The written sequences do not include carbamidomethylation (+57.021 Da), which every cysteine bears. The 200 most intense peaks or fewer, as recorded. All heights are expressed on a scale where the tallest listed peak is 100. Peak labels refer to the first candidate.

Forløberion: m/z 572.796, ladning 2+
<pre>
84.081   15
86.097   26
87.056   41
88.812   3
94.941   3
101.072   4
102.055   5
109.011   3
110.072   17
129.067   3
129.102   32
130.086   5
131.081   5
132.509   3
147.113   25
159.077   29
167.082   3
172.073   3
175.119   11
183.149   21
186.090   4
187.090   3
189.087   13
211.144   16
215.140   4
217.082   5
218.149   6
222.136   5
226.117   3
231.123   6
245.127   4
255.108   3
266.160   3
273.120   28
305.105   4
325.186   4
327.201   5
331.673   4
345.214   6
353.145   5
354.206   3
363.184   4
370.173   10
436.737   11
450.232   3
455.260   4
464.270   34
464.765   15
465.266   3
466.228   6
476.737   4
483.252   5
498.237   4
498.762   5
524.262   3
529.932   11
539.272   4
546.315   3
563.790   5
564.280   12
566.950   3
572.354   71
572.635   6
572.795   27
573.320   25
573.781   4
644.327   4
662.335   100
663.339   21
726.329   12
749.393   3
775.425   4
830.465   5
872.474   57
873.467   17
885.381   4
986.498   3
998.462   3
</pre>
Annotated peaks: 147.113 (y1 +K) | 363.184 (y3 +SE) | 662.335 (y6 +PTT) | 331.673 (y6^2) | 775.425 (y7 +I) | 872.474 (y8 +P) | 436.737 (y8^2) | 986.498 (y9 +N) | 159.077 (b2 +TG) | 273.120 (b3 +N) | 370.173 (b4 +P) | 483.252 (b5 +I) | 998.462 (b10) | 129.102 (y1-18) | 130.086 (y1-17) | 644.327 (y6-18) | 255.108 (b3-18) | 353.145 (b4-17) | 466.228 (b5-17) | 131.081 (a2) | 245.127 (a3) | 455.260 (a5) | 563.790 (prec-18^2) | 564.280 (prec-17^2) | 572.795 (prec^2) | 172.073 (int GN) | 183.149 (int PI-28) | 189.087 (int TS) | 211.144 (int PI) | 217.082 (int SE) | 325.186 (int NPI) | 84.081 (immonium K-17) | 86.097 (immonium L/I) | 87.056 (immonium N) | 102.055 (immonium E) | 663.339 (y6 iso1)
What it could be:
#1 TGNPIPTTSEK | 0.99
Mods: none; Intensity explained: 62%; Backbone bonds with an ion: 6 of 10; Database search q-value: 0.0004; Taxon: Psylliodes chrysocephalus; Measured neutral mass: 1143.577 Da

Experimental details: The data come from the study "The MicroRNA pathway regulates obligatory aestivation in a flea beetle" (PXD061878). Sample source (organism): Psylliodes chrysocephalus. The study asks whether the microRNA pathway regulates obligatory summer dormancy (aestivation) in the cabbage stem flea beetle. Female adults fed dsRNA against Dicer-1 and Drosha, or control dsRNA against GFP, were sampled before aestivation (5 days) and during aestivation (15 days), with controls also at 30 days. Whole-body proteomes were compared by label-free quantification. Sample details: material: whole body, adult females (pool of 4). Proteolytic enzyme: trypsin. Instrument: Q Exactive (fragmentation by HCD).